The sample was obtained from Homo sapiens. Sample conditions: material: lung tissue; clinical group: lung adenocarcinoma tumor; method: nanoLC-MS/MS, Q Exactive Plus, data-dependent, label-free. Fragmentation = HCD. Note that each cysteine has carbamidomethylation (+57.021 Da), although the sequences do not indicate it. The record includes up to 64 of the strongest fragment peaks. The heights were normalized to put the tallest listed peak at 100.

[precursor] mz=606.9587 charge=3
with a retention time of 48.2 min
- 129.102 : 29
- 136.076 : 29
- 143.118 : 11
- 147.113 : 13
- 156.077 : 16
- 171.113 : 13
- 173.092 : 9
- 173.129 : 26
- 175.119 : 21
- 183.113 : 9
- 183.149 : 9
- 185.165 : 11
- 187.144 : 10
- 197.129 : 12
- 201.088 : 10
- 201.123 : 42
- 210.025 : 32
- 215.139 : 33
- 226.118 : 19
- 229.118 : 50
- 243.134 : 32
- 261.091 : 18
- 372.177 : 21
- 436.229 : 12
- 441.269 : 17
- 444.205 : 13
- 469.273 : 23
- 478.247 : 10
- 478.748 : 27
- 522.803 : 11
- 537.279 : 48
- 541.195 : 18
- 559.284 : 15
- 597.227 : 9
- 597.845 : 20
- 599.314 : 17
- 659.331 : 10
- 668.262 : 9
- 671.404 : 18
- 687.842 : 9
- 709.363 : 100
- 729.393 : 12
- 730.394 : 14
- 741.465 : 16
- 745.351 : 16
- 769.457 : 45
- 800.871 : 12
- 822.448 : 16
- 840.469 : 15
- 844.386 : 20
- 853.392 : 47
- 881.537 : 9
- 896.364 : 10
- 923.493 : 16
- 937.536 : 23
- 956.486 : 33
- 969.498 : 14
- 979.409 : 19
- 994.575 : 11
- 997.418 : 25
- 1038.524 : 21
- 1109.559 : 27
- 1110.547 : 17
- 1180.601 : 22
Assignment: ISEN[Deamidated]GHAADTLTATNFR 99%
Mods: deamidation on N4
Calculated mass: 1817.8544 Da
Precursor error: -0.1 ppm
Matched intensity: 39%
Neutral mass: 1817.854 Da
Identified fragments: 709.363 -> y6 | 537.279 -> y4 | 853.392 -> y16 2+ | 201.123 -> b2 | 1109.559 -> y10 | 173.129 -> a2 | 997.418 -> b10 | 1180.601 -> y11 | 175.119 -> y1 | 1038.524 -> y9 | 844.386 -> y16-H2O 2+ | 979.409 -> b10-H2O | 745.351 -> y14 2+ | 822.448 -> y7 | 923.493 -> y8 | 800.871 -> y15-H2O 2+ | 436.229 -> y3 | 659.331 -> y12 2+ | 687.842 -> y13 2+ | 183.113 -> b2-H2O